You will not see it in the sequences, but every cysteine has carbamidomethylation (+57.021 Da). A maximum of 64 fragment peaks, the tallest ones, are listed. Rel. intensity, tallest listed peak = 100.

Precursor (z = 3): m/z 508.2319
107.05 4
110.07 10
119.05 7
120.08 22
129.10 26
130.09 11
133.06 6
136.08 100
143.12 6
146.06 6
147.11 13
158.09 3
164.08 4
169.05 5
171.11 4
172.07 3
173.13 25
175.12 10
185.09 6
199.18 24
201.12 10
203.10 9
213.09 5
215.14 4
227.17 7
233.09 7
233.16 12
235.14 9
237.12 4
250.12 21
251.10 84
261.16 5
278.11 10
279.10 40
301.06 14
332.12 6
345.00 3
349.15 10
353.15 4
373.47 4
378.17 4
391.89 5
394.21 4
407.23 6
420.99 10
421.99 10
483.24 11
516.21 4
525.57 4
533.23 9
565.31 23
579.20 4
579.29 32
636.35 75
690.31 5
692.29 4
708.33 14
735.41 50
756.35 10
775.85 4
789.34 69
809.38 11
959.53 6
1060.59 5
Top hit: NYATTYTEANGW[+3.9949]K
Estimated probability: 0.90
Lower-ranked matches: none
Mods: oxidation to kynurenine on W12
Precursor error: +0.2 ppm
Intensity explained: 28%
Bond coverage: 7 of 12
Protein's organism: Flavobacterium johnsoniae
Measured neutral mass: 1521.674 Da
Residues whose order the peaks leave open: N1-Y2, T4-Y6, A9-N10, G11-W12
Fragment ions: y1-H2O (129.10), y1-NH3 (130.09), imm(Y) (136.08), y1 (147.11), a2 (250.12), b2 (278.11), b3-NH3 (332.12), b3 (349.15), y3 (394.21), b5-H2O (533.23), y5 (579.29), y6 (708.33), y7 (809.38)

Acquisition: Biological source: Flavobacterium johnsoniae. Enzyme used for proteolysis: trypsin. Instrument: Q Exactive Plus. Fragments with a clear isotope pattern were recalculated as singly charged ions.